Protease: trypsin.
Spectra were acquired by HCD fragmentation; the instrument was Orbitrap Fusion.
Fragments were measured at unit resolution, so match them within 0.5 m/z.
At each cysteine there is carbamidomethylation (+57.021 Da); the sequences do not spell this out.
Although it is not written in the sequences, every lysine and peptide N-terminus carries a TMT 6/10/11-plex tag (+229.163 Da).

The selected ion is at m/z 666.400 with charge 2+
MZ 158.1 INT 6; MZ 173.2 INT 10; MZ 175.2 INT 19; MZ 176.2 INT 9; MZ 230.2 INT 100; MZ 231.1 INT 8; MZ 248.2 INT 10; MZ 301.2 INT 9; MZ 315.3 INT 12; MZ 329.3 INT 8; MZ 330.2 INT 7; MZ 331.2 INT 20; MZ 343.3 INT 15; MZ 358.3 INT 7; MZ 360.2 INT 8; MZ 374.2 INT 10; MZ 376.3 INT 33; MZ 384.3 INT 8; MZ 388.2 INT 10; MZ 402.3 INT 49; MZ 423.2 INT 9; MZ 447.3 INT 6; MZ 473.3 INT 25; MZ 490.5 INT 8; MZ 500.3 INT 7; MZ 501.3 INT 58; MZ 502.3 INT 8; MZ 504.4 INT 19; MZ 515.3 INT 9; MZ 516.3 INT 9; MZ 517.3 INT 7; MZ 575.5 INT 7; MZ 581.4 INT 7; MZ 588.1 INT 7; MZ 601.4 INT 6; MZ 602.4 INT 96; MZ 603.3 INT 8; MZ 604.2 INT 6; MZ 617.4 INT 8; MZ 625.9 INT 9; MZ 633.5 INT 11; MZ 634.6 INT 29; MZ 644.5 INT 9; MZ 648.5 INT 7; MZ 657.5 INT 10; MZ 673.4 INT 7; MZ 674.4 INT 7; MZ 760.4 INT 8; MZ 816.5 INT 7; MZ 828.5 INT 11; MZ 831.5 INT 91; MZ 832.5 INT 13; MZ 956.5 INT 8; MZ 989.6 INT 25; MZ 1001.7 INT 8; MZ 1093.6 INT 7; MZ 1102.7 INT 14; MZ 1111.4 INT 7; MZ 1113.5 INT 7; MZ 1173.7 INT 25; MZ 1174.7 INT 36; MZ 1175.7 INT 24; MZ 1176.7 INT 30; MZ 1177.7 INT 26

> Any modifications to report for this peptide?
No reportable modification.

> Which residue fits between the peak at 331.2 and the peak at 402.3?
The peaks are 71.1 apart, matching alanine (A) with residue mass 71.0.

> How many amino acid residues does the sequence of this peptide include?
Peptide length = 8 residues.

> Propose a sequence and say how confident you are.
TAVPTEQK, secure, 98%

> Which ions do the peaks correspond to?
376.3 y1
504.4 y2
633.5 y3
831.5 y5
1001.7 y7
331.2 b1
402.3 b2
501.3 b3
828.5 b6
956.5 b7
358.3 y1-H2O
384.3 b2-H2O
374.2 a2
473.3 a3
657.5 prec-H2O^2
502.3 b3 M+1
832.5 y5 M+1